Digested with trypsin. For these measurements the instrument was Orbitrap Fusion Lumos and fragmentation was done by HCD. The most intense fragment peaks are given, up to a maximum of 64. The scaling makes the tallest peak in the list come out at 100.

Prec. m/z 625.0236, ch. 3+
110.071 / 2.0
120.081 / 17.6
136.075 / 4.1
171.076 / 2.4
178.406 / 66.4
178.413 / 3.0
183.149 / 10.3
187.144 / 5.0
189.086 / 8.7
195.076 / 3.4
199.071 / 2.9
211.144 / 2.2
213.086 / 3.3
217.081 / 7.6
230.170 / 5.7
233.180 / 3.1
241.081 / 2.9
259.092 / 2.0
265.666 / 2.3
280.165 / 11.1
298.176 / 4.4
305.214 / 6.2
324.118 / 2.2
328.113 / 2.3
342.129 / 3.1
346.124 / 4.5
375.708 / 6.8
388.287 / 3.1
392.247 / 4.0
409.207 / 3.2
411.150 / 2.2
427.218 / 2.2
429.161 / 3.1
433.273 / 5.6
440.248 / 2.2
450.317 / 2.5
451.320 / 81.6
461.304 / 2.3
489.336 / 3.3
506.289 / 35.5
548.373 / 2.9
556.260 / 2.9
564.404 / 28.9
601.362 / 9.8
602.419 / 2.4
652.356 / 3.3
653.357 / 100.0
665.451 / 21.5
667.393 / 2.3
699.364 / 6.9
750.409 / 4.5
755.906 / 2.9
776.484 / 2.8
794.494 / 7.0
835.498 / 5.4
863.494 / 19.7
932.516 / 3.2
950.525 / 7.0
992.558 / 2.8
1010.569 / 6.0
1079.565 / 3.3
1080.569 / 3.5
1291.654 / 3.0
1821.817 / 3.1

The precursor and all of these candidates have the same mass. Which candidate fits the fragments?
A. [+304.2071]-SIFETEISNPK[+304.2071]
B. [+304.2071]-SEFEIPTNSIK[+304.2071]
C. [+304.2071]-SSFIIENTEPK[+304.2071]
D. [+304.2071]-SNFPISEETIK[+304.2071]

Option D: [+304.2071]-SNFPISEETIK[+304.2071].

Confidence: almost certain
Ion assignments: 653.357: b3, 451.320: y1, 506.289: b2, 564.404: y2, 665.451: y3, 863.494: b5, 120.081: immonium F, 280.165: internal PIS-18, 183.149: internal PI-28, 189.086: internal SE-28, 217.081: internal SE, 950.525: b6, 794.494: y4, 305.214: intact tag, 1010.569: y6, 835.498: a5, 346.124: internal SEE, 750.409: b4, 298.176: internal PIS, 392.247: b1, 1080.569: b7 13C, 1079.565: b7, 932.516: b6-18, 1291.654: b9-18, 199.071: internal SE-18, 241.081: internal EE-18, 556.260: internal PISEE, 776.484: y4-18, 992.558: y6-18, 328.113: internal SEE-18, 211.144: internal PI, 427.218: internal PISE, 259.092: internal EE